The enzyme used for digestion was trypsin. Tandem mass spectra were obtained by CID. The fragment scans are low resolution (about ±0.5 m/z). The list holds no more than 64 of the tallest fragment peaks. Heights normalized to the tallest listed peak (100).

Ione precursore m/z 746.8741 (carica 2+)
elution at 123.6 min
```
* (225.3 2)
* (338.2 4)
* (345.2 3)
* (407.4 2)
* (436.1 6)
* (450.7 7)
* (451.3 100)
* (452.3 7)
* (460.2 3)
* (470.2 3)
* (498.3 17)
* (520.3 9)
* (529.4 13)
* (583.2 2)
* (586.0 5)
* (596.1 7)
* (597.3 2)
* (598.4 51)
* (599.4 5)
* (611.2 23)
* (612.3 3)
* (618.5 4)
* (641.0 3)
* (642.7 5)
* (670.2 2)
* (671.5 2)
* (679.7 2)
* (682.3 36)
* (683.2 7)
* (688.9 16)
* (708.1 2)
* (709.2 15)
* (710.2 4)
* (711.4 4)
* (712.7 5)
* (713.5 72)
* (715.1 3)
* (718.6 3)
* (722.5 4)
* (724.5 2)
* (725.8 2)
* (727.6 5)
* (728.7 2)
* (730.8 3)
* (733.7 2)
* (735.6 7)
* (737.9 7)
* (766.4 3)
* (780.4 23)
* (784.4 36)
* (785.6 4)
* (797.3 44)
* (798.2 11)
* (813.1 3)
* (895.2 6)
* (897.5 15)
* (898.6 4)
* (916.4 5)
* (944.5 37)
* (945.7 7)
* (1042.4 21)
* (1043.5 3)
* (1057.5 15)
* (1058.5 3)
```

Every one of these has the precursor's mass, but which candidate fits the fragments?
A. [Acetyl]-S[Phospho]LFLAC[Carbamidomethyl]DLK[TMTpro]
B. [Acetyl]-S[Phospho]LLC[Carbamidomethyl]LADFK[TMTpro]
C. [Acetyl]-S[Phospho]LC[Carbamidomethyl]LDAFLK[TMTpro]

Option B.

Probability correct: 99%
Ions assigned: 451.3 is y1; 598.4 is y2; 713.5 is y3; 784.4 is y4; 897.5 is y5; 1057.5 is y6; 529.4 is y6++; 436.1 is b3; 596.1 is b4; 709.2 is b5; 780.4 is b6; 1042.4 is b8; 766.4 is y4-H2O; 520.3 is y6-H2O++; 225.3 is b2-H3PO4; 338.2 is b3-H3PO4; 498.3 is b4-H3PO4; 611.2 is b5-H3PO4; 682.3 is b6-H3PO4; 797.3 is b7-H3PO4; 944.5 is b8-H3PO4; 452.3 is y1 isotope; 599.4 is y2 isotope; 612.3 is b5-H3PO4 isotope; 683.2 is b6-H3PO4 isotope; 710.2 is b5 isotope; 785.6 is y4 isotope; 798.2 is b7-H3PO4 isotope; 898.6 is y5 isotope; 945.7 is b8-H3PO4 isotope; 1043.5 is b8 isotope; 1058.5 is y6 isotope